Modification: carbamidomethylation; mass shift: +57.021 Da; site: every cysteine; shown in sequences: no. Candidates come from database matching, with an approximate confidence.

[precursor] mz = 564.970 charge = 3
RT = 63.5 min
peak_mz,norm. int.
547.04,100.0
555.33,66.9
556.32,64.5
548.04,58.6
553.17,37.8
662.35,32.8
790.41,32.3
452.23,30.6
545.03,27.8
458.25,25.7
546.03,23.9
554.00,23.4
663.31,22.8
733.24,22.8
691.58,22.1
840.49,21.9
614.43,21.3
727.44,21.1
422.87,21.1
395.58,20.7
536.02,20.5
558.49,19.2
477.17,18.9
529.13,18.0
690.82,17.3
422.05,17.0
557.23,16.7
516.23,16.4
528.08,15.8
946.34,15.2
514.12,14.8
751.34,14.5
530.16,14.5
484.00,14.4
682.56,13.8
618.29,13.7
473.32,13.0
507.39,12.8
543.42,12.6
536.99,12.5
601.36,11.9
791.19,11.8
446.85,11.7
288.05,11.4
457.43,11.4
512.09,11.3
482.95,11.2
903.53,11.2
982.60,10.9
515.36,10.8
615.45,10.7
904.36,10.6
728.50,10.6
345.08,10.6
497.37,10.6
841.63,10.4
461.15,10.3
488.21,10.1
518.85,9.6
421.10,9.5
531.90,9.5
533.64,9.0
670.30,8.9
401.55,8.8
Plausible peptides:
  ELAQQYGIQGFPTIK (good)
Mods: none
Elemental formula: C78H121N19O23
Calculated monoisotopic mass: 1691.8883 Da
Share of listed intensity explained: 20%
Bonds covered: 6 of 14
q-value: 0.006
Peak identities:
b7++ or y7++	395.58
y8++ or b8++	452.23
y4+	458.25
b9++	516.23
b10++	545.03
b11++	618.29
y6+	662.35
y12++	690.82
b6+	733.24
y7+	790.41
y8+ or b8+	903.53

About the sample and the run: Cleaved with trypsin. For these spectra the fragmentation method was CID. The fragment scans are low resolution (about ±0.5 m/z).